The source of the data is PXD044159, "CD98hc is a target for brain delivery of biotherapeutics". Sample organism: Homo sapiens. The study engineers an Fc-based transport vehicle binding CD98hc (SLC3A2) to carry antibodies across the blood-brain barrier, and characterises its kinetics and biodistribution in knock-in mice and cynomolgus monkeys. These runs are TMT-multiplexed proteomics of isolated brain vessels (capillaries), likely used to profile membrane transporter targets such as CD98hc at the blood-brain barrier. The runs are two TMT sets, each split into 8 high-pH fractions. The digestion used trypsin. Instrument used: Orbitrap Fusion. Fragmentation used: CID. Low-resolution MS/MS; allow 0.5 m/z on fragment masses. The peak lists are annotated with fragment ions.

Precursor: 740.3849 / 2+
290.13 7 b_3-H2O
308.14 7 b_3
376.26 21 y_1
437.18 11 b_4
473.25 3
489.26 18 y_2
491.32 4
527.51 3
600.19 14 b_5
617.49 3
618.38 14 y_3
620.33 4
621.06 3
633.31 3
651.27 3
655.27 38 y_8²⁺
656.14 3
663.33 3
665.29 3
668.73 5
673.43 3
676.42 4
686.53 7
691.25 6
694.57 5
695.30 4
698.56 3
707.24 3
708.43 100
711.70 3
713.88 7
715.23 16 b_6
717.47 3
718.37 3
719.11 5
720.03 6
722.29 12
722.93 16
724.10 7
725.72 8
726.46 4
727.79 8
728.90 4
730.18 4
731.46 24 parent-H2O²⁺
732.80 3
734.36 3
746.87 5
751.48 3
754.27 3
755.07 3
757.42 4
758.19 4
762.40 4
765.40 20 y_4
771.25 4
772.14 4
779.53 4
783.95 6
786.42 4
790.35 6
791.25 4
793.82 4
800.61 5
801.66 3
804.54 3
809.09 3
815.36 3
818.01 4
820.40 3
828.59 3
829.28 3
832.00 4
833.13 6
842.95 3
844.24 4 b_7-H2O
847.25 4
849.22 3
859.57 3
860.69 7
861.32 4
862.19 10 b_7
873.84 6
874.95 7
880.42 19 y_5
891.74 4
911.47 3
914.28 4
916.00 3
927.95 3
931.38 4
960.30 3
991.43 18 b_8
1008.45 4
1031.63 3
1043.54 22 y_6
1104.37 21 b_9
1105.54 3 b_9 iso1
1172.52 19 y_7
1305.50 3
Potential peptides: {"GIHEYDFEIK(tmt)": "99%"}
Chemical formula: C66[13C]4H103N14[15N]O20 | Matched intensity: 41% | Bond coverage: 8 of 9 | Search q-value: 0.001 | Protein's organism: Homo sapiens | Neutral mass: 1478.755 Da